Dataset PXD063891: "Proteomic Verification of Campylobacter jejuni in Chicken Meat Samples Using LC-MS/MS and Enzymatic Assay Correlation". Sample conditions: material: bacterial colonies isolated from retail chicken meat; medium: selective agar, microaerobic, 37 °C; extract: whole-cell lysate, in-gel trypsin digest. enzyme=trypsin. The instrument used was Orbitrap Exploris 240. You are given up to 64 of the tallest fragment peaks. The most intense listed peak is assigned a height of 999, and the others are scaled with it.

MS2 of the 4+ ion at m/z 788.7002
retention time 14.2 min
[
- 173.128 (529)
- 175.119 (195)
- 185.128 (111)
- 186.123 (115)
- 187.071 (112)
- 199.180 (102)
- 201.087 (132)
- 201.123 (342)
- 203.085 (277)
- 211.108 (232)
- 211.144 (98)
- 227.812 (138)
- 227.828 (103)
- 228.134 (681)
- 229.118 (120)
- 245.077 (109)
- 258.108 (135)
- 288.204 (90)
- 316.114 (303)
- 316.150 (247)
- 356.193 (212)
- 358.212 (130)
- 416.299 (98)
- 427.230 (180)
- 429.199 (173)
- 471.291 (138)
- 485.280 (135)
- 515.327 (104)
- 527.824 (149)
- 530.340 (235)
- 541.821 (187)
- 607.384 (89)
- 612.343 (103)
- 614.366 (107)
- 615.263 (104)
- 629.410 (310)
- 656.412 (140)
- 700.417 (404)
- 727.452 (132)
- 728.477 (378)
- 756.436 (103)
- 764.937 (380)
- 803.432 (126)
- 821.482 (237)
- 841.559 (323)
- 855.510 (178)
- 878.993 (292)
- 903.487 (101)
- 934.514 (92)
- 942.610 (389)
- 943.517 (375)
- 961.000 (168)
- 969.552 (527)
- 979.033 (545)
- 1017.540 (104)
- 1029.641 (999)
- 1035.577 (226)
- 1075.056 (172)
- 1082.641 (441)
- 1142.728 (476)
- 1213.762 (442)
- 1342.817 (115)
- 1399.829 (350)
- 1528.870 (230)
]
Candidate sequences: {"VQQAGKPLFIIAEDIEGEALSTLVVNKLR": "firm"}
Mods: none; Theoretical neutral mass: 3150.7652 Da; Precursor error: +2.0 ppm; Backbone bonds with an ion: 24 of 28; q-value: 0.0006; Precursor neutral mass: 3150.772 Da
Peaks accounted for:
y9+ 1029.641
b2+ 228.134
y18++ 979.033
int. LS-CO 173.128
b9+ 969.552
y10+ 1142.728
y11+ 1213.762
b10+ 1082.641
y13++ 700.417
y8+ 942.610
y14++ 764.937
y6+ 728.477
y17++ 943.517
y13+ 1399.829
int. LS 201.123
y7+ 841.559
y5+ 629.410
int. AED 316.114
y16++ 878.993
y15++ 821.482
y4+ 530.340
b2-NH3+ 211.108
y14+ 1528.870
y19++ 1035.577
b3+ 356.193
y1+ 175.119
b10++ 541.821
b4+ 427.230
int. IAED 429.199
b18-H2O++ 961.000
b9++ 485.280
int. GEA 258.108
int. AE 201.087
int. PLF 358.212
int. DI 229.118
y12+ 1342.817
int. GK 186.123
int. EG 187.071
int. IA 185.128
int. ED 245.077
y9++ 515.327
b6+ 612.343
int. PL 211.144
y3+ 416.299
y17-H2O++ 934.514
y2+ 288.204
y11++ 607.384